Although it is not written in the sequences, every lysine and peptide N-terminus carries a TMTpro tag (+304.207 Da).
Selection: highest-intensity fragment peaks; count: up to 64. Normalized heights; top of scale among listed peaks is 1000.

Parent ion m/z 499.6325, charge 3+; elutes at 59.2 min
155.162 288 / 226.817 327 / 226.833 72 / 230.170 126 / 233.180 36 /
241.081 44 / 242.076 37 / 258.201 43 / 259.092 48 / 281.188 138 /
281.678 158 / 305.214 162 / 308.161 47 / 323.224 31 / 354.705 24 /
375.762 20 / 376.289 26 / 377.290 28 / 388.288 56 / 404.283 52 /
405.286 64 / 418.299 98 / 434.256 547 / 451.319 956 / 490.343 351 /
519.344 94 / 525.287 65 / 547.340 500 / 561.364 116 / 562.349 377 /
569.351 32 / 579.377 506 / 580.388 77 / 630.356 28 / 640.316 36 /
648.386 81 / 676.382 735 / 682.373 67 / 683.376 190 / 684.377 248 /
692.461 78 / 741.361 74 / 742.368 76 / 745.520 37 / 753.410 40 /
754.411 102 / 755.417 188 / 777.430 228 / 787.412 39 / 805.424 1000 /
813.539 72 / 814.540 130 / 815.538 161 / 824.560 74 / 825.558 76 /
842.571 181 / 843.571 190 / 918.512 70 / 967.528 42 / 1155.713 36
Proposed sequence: ELEELQK
P(correct): 0.50
Competing matches: EIEELQK (0.50)
The sequence fits with Ile and with Leu.
Precursor neutral mass: 1495.876 Da
Fragment matches under the best match:
155.162 288 = ? / 226.817 327 = ? / 226.833 72 = ? / 230.170 126 = ? / 233.180 36 = ? /
241.081 44 = internal EE-H2O / 242.076 37 = ? / 258.201 43 = ? / 259.092 48 = internal EE / 281.188 138 = ? /
281.678 158 = y2-NH3++ / 305.214 162 = whole tag / 308.161 47 = ? / 323.224 31 = ? / 354.705 24 = ? /
375.762 20 = ? / 376.289 26 = ? / 377.290 28 = ? / 388.288 56 = ? / 404.283 52 = ? /
405.286 64 = ? / 418.299 98 = ? / 434.256 547 = b1 / 451.319 956 = y1 / 490.343 351 = ? /
519.344 94 = a2 / 525.287 65 = ? / 547.340 500 = b2 / 561.364 116 = y2-H2O / 562.349 377 = y2-NH3 /
569.351 32 = ? / 579.377 506 = y2 / 580.388 77 = ? / 630.356 28 = ? / 640.316 36 = ? /
648.386 81 = a3 / 676.382 735 = b3 / 682.373 67 = ? / 683.376 190 = ? / 684.377 248 = ? /
692.461 78 = y3 / 741.361 74 = ? / 742.368 76 = ? / 745.520 37 = ? / 753.410 40 = ? /
754.411 102 = ? / 755.417 188 = ? / 777.430 228 = a4 / 787.412 39 = b4-H2O / 805.424 1000 = b4 /
813.539 72 = ? / 814.540 130 = ? / 815.538 161 = ? / 824.560 74 = ? / 825.558 76 = ? /
842.571 181 = ? / 843.571 190 = ? / 918.512 70 = b5 / 967.528 42 = ? / 1155.713 36 = ?

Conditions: Taxon: Bdellovibrio bacteriovorus HD100. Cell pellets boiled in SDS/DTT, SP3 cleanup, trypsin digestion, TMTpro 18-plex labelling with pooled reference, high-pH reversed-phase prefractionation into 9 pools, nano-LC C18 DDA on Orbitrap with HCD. Experimental condition: strain: HD100 and K-12 MG1655; material: cell pellet; genotype: wild type; medium: Ca/HEPES buffer. The enzyme used for digestion was trypsin. Instrument for these spectra: Orbitrap Fusion Lumos.